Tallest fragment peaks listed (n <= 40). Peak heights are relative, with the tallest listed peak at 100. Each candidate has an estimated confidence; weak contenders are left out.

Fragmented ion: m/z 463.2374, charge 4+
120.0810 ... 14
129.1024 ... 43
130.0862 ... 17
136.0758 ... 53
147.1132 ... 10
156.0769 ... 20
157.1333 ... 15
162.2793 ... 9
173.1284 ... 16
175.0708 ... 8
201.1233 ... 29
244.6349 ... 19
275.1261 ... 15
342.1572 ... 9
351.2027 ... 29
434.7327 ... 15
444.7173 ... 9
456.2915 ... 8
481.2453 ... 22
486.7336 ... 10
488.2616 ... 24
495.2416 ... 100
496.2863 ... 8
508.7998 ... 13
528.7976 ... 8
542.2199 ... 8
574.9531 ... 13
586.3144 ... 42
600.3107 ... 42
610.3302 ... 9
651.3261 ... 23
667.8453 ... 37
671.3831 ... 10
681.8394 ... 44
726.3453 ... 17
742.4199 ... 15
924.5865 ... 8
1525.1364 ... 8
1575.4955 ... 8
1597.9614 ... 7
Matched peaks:
495.2416,b(9)++
136.0758,immonium Y
681.8394,b(12)++
129.1024,y(1)-H2O+
600.3107,b(11)++
351.2027,y(3)+
488.2616,y(4)+
651.3261,y(5)+
244.6349,y(4)++
130.0862,y(1)-NH3+
120.0810,immonium F
486.7336,b(9)-NH3++
147.1132,y(1)+
444.7173,b(8)++
342.1572,internal HGF
175.0708,a(2)+
Sequence: DSNSRRATTPLYHGFK (high, 90%)
Modifications: none | Elemental formula: C80H124N26O25 | Matched intensity: 56% | Bonds covered: 6 of 15 | Precursor neutral mass: 1848.920 Da | Specificity: one end was not made by the enzyme

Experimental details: Enzymatic digestion was performed using Asp-N. Precursors were fragmented using HCD; instrument: Orbitrap Exploris 480.